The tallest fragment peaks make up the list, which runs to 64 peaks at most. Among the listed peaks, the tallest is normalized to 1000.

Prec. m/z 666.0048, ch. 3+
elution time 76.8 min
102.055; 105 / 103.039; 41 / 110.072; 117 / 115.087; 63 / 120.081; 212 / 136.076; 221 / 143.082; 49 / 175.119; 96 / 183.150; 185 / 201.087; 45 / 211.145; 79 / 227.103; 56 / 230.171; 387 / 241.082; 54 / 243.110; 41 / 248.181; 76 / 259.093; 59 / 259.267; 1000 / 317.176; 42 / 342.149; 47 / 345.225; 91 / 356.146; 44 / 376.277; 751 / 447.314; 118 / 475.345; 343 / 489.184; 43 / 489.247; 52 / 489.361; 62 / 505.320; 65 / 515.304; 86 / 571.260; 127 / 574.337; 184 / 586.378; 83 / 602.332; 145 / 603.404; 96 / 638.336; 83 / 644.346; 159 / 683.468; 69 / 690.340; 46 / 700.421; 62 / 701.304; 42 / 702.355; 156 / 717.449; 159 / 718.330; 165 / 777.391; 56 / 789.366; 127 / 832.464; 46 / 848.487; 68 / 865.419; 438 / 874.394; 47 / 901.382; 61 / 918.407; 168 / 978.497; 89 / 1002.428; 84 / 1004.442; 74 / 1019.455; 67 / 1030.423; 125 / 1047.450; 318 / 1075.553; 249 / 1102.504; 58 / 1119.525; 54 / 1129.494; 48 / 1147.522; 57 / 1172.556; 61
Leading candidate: (tmt)-LGDEPVDTYSLESWR
Match confidence: uncertain, 60%
Other candidates: n/a
Neutral mass: 1994.993 Da
What each peak is: 230.171 -> intact tag; 136.076 -> imm(Y); 644.346 -> b4; 102.055 -> imm(E); 175.119 -> y1; 515.304 -> b3; 777.391 -> y6

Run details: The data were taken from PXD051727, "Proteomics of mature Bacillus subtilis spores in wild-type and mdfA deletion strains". Sample source (organism): Bacillus subtilis PY79. Experimental condition: strain: PY79; material: mature spores; extract: high pH reversed-phase peptide fraction; fraction: 2. The peptides come from proteins digested with trypsin. Instrument used: Orbitrap Fusion.